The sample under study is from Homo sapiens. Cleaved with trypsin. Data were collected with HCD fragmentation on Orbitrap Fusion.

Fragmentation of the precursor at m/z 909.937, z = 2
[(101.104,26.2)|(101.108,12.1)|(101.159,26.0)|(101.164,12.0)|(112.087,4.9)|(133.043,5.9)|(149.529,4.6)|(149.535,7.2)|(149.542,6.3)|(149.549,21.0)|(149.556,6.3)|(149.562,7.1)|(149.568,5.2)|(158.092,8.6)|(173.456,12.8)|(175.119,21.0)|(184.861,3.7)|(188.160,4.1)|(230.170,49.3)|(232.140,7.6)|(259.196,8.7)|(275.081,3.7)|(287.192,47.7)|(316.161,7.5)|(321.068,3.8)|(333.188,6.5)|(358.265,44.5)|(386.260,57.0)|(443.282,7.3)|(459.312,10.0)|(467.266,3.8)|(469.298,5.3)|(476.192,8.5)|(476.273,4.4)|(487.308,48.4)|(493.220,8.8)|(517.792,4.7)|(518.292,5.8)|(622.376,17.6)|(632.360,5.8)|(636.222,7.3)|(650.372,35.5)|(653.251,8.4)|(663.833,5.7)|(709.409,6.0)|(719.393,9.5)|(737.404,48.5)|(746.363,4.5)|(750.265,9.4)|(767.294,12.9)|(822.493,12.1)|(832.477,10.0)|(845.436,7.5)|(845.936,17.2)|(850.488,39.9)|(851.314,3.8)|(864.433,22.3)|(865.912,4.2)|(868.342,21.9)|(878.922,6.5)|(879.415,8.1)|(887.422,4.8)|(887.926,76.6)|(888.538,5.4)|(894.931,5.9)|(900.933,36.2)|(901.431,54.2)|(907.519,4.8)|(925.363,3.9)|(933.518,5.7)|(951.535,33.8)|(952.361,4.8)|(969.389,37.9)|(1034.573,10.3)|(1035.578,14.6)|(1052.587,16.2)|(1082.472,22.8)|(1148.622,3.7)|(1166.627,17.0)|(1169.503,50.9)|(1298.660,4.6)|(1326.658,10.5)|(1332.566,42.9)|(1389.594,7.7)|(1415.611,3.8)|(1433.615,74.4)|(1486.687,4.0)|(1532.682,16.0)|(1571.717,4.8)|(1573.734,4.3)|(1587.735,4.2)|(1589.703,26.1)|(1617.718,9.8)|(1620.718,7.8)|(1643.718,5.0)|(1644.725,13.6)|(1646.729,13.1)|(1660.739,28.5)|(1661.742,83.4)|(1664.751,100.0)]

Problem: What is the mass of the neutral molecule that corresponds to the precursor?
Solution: That works out to 1817.859 Da: (m/z − 1.00728) × 2.

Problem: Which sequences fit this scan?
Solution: [TMT6plex]-GVTYSLTTNC[Carbamidomethyl]C[Carbamidomethyl]TGR
Match confidence: confident

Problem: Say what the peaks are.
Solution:
112.087,imm. R-NH3
133.043,imm. C(cam)
158.092,y1-NH3
175.119,y1
230.170,whole tag
232.140,y2
259.196,a1
275.081,internal NC[Carbamidomethyl]
287.192,b1
316.161,y3-NH3
321.068,internal C[Carbamidomethyl]C[Carbamidomethyl]
333.188,y3
358.265,a2
386.260,b2
459.312,a3
469.298,b3-H2O
476.192,y4-NH3
487.308,b3
493.220,y4
622.376,a4
632.360,b4-H2O
636.222,y5-NH3
650.372,b4
653.251,y5
709.409,a5
719.393,b5-H2O
737.404,b5
750.265,y6-NH3
767.294,y6
822.493,a6
832.477,b6-H2O
850.488,b6
851.314,y7-NH3
868.342,y7
900.933,prec-H2O^2
901.431,prec-NH3^2
933.518,b7-H2O
951.535,b7
952.361,y8-NH3
969.389,y8
1034.573,b8-H2O
1052.587,b8
1082.472,y9
1148.622,b9-H2O
1166.627,b9
1169.503,y10
1298.660,a10
1326.658,b10
1332.566,y11
1415.611,y12-H2O
1433.615,y12
1486.687,b11
1532.682,y13
1587.735,b12